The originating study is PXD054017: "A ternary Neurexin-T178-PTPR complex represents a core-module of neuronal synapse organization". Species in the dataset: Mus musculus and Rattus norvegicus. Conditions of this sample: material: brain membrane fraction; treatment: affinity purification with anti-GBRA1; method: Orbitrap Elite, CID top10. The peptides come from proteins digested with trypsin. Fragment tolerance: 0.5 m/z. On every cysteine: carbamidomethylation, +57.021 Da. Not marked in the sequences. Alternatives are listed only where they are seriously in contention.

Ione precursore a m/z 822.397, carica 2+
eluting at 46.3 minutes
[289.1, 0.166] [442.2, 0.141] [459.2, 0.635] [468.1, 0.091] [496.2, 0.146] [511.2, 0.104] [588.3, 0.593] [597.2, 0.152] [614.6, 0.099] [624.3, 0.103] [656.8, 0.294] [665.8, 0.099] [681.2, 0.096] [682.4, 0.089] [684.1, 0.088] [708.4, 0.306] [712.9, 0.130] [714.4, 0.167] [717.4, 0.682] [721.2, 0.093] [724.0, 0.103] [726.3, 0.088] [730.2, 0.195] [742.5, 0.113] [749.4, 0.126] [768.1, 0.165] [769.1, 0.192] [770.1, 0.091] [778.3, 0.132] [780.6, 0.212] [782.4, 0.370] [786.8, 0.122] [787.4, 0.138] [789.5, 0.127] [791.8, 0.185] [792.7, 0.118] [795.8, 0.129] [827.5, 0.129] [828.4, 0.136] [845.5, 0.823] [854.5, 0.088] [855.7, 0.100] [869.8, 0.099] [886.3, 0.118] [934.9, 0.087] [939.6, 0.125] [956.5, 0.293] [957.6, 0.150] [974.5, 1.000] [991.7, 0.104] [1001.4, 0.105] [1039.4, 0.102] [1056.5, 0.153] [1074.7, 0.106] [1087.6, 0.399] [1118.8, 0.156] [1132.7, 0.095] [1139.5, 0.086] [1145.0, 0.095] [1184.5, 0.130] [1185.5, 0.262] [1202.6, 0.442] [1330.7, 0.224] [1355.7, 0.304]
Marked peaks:
  289.1 y2
  442.2 b4
  459.2 y4
  588.3 y5
  717.4 y6
  782.4 b7-NH3
  827.5 y7-H2O
  845.5 y7
  956.5 y8-H2O
  957.6 y8-H2O isotope
  974.5 y8
  1039.4 b9-NH3
  1056.5 b9
  1087.6 y9
  1185.5 b10
  1202.6 y10
  1330.7 y11
  1355.7 b12
Best hit: AIEQS[+27.9949]IEQEEGLNR, probability 90%
PTMs: formylation on S5
Formula: C67H110N20O28
Explained intensity: 54%
Precursor neutral mass: 1642.779 Da
Order not shown by the fragments: A1-E3, G11-L12, N13-R14